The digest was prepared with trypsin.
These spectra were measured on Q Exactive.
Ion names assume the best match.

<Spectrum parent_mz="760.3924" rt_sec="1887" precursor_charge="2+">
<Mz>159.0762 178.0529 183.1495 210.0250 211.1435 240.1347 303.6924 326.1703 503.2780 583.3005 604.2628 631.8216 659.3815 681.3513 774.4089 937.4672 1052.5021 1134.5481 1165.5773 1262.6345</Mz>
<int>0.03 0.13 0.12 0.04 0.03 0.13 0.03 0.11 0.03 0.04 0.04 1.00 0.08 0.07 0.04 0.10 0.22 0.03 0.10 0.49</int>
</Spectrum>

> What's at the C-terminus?
Lysine, symbol K.

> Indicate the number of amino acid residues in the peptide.
Its length is 14 residues.

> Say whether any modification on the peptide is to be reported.
The answer is no.

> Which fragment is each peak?
b_2	159.08
internal PL-CO	183.15
internal PL	211.14
b_3-H2O	240.13
internal PLD	326.17
y_5	503.28
b_6	583.30
internal PLDYD	604.26
y_11++	631.82
y_6	659.38
y_12++	681.35
y_7	774.41
y_8	937.47
y_9	1052.50
y_10	1165.58
y_11	1262.63

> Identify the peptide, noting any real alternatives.
  ASVPLDYDRPTGTK, probability 99%